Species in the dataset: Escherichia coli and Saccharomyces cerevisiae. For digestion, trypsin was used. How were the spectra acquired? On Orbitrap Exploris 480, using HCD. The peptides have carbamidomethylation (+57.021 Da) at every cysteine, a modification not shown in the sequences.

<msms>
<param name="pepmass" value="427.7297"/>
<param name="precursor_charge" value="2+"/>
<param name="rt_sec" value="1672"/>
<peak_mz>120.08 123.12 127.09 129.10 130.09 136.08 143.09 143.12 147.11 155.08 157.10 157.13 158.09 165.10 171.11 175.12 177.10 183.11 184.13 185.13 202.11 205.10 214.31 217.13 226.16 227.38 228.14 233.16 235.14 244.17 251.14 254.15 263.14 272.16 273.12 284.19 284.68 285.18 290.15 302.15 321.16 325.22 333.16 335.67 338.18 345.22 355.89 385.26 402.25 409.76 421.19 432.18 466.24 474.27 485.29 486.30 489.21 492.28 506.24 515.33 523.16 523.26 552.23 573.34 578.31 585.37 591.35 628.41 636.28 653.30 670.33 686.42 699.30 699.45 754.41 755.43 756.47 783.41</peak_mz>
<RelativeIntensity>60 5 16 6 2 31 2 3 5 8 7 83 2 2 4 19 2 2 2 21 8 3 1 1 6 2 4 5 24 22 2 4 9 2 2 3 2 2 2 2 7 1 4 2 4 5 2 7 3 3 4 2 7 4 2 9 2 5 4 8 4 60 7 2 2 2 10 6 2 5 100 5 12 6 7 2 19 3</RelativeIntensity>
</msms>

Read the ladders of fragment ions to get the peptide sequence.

The neutral mass is 853.445 Da for the 2+ precursor at m/z 427.7297.

y series, C-terminal end first, starting from the mass of water plus a proton (19.018):
y1 175.12: +156.10 = R
y2 338.18: +163.06 = Y
y3 466.24: +128.06 = Q
y4 523.26: +57.02 = G
y5 670.33: +147.07 = F
y6 783.41: +113.08 = L/I
Interval from the last y ion to the full peptide (MH+): 71.04 = A

Spectrum assigned to ALFGQYR (calc. 853.445 Da). Telling L from I takes more than these masses.

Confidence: very strong
What each peak is: {"670.33": "y5", "157.13": "a2", "120.08": "imm F", "523.26": "y4", "136.08": "imm Y", "185.13": "b2", "175.12": "y1", "466.24": "y3", "321.16": "y2-NH3", "653.30": "y5-NH3", "338.18": "y2", "333.16": "internal-FGQ", "506.24": "y4-NH3", "783.41": "y6", "205.10": "internal-FG", "158.09": "y1-NH3", "335.67": "y5²⁺", "177.10": "internal-FG-CO"}